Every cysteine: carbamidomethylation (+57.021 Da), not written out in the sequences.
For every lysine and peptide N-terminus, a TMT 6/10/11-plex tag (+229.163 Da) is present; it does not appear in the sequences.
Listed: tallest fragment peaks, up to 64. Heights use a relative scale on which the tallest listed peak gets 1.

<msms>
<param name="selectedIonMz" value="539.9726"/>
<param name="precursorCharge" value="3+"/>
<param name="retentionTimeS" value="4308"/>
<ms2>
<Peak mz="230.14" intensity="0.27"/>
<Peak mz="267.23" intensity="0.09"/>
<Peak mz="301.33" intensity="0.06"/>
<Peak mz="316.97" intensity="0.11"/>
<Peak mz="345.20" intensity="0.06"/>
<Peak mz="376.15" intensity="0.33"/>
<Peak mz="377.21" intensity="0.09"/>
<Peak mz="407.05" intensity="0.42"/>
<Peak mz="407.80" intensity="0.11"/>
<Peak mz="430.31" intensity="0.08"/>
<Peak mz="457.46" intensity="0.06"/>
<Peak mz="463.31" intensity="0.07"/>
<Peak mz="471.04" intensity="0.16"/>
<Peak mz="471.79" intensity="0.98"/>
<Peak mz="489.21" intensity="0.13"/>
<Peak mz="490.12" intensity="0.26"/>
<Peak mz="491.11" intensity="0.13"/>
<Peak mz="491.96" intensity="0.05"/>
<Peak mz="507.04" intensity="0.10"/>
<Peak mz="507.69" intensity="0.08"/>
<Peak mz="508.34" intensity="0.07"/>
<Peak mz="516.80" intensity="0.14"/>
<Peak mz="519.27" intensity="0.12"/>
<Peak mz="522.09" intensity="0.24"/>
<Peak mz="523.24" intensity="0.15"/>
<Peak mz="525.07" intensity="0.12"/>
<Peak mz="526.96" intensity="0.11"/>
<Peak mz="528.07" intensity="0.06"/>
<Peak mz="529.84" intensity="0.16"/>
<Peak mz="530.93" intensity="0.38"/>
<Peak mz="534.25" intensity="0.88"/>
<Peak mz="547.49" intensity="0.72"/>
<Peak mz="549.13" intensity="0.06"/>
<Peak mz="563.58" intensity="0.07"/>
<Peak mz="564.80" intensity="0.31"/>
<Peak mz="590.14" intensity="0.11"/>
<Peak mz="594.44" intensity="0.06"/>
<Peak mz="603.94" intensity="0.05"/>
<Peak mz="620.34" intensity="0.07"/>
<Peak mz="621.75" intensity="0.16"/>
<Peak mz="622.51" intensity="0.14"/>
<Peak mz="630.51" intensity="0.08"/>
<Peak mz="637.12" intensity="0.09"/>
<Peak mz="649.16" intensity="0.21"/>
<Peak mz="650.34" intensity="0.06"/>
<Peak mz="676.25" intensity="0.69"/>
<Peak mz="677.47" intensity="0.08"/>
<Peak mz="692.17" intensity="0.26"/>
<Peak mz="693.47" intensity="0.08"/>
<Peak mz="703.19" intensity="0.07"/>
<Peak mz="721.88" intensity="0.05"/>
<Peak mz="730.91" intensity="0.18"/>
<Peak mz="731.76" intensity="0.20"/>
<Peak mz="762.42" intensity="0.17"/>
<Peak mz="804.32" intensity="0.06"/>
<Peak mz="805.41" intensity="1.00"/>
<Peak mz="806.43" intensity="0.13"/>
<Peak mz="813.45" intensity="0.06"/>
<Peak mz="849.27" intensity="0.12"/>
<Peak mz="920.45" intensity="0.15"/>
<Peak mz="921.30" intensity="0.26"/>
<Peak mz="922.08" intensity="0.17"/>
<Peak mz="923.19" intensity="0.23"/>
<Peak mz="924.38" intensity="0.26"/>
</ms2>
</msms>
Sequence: DVTFIHEGNK - 0.99
Mods: only the fixed ones | Theoretical neutral mass: 1616.8928 Da | Precursor mass error: +2.0 ppm | Share of listed intensity explained: 54% | Backbone bonds with an ion: 7 of 9
Assigned peaks: b5 (805.41); b6 2+ (471.79); precursor-H2O 3+ (534.25); y3 (547.49); y4 (676.25); y5 2+ (407.05); y1 (376.15); b8 2+ (564.80); b4 (692.17); y2 (490.12); b6-H2O (924.38); b9 2+ (621.75); b5 13C (806.43); y1 13C (377.21); y9 2+ (637.12); b1 (345.20); y5 (813.45)

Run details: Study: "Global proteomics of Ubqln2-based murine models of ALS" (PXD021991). Organisms in this study: Homo sapiens and Mus musculus. Sample conditions: material: hippocampus; tmt channels: Ubqln2 knockout and wild type littermates mixed; method: TMT10-plex SPS-MS3, Orbitrap Fusion; fraction: 5. The sample was digested using trypsin. The technique used to fragment the peptides was CID. Fragment tolerance: 0.5 m/z.